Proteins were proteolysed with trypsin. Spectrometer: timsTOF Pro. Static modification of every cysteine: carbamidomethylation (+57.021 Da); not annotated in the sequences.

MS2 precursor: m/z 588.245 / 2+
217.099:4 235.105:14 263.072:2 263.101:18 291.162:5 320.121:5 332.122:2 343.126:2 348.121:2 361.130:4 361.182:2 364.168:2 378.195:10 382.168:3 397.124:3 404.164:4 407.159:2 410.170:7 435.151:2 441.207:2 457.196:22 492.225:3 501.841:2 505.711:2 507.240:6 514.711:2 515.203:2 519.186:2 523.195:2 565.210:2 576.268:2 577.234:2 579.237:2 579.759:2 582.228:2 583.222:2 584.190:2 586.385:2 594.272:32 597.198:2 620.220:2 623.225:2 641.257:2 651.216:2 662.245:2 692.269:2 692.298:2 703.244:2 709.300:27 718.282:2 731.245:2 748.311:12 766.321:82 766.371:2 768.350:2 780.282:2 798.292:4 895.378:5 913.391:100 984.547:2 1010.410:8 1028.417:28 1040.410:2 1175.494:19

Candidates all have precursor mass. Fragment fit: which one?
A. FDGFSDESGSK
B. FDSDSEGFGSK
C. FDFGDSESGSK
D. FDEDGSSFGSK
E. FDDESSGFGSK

C fits best.

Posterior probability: 0.99
Annotation: 235.105 (a2); 263.101 (b2); 291.162 (y3); 320.121 (int DFG); 378.195 (y4); 410.170 (b3); 435.151 (int DFGD); 457.196 (y9++); 505.711 (y10-H2O++); 507.240 (y5); 514.711 (y10++); 576.268 (y6-H2O); 579.237 (precursor-H2O++); 594.272 (y6); 692.269 (y7-NH3); 709.300 (y7); 748.311 (y8-H2O); 766.321 (y8); 780.282 (b7-H2O); 798.292 (b7); 895.378 (y9-H2O); 913.391 (y9); 1010.410 (y10-H2O); 1028.417 (y10)